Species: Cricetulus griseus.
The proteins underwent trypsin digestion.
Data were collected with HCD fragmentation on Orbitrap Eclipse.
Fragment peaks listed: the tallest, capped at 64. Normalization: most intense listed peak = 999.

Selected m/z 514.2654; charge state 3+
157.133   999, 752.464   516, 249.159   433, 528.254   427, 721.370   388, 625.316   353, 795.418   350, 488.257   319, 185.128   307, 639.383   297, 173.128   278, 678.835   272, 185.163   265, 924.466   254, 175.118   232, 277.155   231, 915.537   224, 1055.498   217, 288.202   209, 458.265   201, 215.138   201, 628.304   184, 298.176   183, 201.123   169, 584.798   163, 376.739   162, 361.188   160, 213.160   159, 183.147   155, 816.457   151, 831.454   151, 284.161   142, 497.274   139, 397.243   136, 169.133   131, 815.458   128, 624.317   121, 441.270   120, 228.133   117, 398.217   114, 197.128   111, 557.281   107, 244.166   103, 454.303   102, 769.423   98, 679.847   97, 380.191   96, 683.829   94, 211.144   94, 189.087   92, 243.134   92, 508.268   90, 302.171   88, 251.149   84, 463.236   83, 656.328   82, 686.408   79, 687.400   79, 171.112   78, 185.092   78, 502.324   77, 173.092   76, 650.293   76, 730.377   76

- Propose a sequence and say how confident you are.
  ALTSIMEGLHGQQR (prob. 99%)

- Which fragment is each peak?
  157.133 a2, 528.254 y9++, 721.370 y6-NH3, 625.316 y5, 795.418 y7, 488.257 y4, 185.128 b2, 173.128 int. SI-CO, 678.835 y12++, 924.466 y8, 175.118 y1, 1055.498 y9, 215.138 int. LT, 628.304 y11++, 201.123 int. SI, 584.798 y10++, 361.188 y6-NH3++, 284.161 int. LTS-H2O, 398.217 y7++, 197.128 int. LT-H2O, 683.829 b13++, 189.087 int. TS, 508.268 parent-H2O+++, 302.171 int. LTS, 251.149 int. LH, 171.112 int. GL

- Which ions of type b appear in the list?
  b2 and b13.

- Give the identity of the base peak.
  m/z 157.133, ion a2, the first 2 residues (AL), charge 1+, minus CO.